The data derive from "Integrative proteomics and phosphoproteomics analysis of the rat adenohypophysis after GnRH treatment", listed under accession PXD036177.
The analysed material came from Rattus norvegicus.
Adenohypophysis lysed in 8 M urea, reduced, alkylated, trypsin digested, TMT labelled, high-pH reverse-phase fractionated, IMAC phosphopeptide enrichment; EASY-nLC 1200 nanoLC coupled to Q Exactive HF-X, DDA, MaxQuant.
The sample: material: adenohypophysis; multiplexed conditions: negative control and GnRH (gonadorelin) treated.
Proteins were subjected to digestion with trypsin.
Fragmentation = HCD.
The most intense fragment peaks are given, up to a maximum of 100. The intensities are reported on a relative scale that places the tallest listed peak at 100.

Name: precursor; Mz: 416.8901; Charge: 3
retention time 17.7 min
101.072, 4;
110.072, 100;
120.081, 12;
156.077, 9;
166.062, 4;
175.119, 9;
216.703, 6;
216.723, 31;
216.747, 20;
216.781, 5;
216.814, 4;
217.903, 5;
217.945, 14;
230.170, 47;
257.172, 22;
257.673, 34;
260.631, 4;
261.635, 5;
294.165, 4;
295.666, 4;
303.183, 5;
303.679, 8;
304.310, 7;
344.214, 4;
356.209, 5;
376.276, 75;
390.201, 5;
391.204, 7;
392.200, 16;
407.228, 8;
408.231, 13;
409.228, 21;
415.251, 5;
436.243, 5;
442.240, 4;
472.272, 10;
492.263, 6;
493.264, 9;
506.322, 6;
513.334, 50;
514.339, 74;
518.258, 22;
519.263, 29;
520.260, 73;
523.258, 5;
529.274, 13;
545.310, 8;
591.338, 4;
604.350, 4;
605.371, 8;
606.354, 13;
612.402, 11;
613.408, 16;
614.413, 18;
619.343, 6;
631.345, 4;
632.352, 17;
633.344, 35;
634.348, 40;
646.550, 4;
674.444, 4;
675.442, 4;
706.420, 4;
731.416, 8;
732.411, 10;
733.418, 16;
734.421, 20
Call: [+229.1629]-NAGFTPQER
Certainty: 90%
Also possible: none close
Elemental formula: C51[13C]4H86N15[15N]O17
Calculated monoisotopic mass: 1247.6461 Da
Precursor mass error: +1.9 ppm
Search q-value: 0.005
Source protein: DNA repair nuclease/redox regulator APEX1 (Apex1, P43138)
Position in protein: 228-236
Order taken from the database: P6-E8
Assignments: immonium Q at 101.072 | immonium F at 120.081 | y1 at 175.119 | cleaved tag at 230.170 | b1 at 344.214 | b2 at 415.251 | b3 at 472.272 | y4 at 529.274 | b4 at 619.343